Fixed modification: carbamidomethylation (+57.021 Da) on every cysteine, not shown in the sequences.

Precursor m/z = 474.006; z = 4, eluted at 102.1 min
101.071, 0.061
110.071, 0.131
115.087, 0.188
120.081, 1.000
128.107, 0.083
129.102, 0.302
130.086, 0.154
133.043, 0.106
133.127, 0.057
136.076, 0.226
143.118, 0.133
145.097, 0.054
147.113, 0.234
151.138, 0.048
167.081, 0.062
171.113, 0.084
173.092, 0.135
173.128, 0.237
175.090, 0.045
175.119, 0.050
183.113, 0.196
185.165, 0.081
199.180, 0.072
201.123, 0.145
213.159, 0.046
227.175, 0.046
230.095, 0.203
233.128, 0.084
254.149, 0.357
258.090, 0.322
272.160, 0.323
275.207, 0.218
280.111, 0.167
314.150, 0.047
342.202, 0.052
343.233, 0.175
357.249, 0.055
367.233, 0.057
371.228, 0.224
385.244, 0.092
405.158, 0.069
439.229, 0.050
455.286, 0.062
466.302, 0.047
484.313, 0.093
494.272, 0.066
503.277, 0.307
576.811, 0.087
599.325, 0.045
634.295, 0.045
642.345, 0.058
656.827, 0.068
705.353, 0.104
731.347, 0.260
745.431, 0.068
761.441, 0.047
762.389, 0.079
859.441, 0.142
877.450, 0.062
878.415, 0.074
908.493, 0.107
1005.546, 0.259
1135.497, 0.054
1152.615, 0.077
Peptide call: VTAVIPCFPYARQDKK
Est. probability: 99%
PTMs: only the fixed ones; Elemental formula: C86H137N23O23S; Calculated mass: 1891.9978 Da; Explained intensity: 77%
Fragment assignments: 147.113 [y1], 275.207 [y2], 745.431 [y6], 908.493 [y7], 1005.546 [y8], 503.277 [y8++], 1152.615 [y9], 576.811 [y9++], 656.827 [y10++], 705.353 [y11++], 201.123 [b2], 272.160 [b3], 371.228 [b4], 484.313 [b5], 129.102 [y1-H2O], 130.086 [y1-NH3], 494.272 [y8-H2O++], 183.113 [b2-H2O], 254.149 [b3-H2O], 466.302 [b5-H2O], 173.128 [a2], 343.233 [a4], 143.118 [int(AV-CO)], 145.097 [int(TA-CO)], 171.113 [int(AV)], 173.092 [int(TA)], 185.165 [int(VI-CO)], 213.159 [int(VI)], 230.095 [int(PC-CO)], 258.090 [int(PC)], 385.244 [int(TAVI)], 405.158 [int(PCF)], 731.347 [int(PYARQD)], 101.071 [immonium Q], 120.081 [immonium F], 133.043 [immonium C(cam)], 136.076 [immonium Y]

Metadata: Species sampled: Homo sapiens. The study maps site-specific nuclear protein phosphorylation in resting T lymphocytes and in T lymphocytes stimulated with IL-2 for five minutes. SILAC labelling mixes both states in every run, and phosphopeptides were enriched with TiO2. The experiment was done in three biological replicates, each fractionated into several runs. Sample conditions: material: T lymphocyte nuclei; silac mix: resting vs IL-2 stimulated 5 min. Proteins were subjected to digestion with trypsin. Fragmentation used: HCD.